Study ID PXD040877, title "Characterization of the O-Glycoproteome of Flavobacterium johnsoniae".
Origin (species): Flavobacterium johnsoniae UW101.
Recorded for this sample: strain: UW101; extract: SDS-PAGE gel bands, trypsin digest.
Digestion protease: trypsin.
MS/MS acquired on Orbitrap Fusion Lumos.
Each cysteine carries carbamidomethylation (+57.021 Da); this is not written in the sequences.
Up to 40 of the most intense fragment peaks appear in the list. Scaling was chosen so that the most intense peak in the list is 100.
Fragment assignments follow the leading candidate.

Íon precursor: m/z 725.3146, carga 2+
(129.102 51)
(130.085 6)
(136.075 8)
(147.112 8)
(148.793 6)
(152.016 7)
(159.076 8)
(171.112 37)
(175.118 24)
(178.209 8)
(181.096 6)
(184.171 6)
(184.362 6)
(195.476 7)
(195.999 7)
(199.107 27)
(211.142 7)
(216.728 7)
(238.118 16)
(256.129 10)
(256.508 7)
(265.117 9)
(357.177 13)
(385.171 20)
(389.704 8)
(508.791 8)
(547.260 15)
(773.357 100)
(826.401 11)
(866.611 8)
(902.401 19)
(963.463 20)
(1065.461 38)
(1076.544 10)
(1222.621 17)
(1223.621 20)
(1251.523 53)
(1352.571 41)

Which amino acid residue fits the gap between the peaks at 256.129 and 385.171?
A difference of 129.042 is observed; it matches glutamate (E), residue mass 129.043.

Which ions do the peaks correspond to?
175.118: y1 | 547.260: y4 | 773.357: y6 | 902.401: y7 | 1065.461: y8 | 1251.523: y10 | 1352.571: y11 | 199.107: b2 | 256.129: b3 | 385.171: b4 | 181.096: b2-H2O | 238.118: b3-H2O | 171.112: a2 | 357.177: a4 | 159.076: internal TG | 136.075: immonium Y

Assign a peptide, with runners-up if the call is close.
{"PTGEYEPEAWDR": 0.99}

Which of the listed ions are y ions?
y1, y4, y6, y7, y8, y10 and y11.

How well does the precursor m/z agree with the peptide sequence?
Calc. m/z 725.3177, error -4.3 ppm.